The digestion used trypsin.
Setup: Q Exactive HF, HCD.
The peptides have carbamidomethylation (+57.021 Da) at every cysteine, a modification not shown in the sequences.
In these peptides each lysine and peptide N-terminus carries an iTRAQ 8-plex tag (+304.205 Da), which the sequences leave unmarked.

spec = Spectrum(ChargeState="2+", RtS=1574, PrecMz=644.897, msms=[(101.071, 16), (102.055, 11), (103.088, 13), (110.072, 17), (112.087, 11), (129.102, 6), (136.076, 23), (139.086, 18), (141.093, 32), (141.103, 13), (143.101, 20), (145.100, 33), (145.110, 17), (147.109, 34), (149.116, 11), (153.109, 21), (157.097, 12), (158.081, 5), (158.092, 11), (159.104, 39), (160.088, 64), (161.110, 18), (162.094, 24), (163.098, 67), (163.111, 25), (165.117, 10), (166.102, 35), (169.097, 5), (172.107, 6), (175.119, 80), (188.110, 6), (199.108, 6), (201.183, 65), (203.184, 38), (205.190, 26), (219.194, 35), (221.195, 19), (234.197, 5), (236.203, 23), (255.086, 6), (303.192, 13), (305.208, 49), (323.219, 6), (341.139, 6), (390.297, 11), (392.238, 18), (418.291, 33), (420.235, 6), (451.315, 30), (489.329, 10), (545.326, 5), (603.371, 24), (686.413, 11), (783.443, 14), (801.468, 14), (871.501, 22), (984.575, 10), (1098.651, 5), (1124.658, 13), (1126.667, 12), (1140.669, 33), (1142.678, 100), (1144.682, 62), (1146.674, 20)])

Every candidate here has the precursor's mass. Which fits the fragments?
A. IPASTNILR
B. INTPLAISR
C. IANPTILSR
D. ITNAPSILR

C, namely IANPTILSR. Matched fragment ions of the b and y series: 3 for A, 3 for B, 6 for C and 4 for D.

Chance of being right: 98%
Marked peaks: y1 175.119; y6 686.413; b1 418.291; b2 489.329; b3 603.371; b5 801.468; y1-NH3 158.092; a1 390.297; imm R-NH3 112.087; cleaved tag 305.208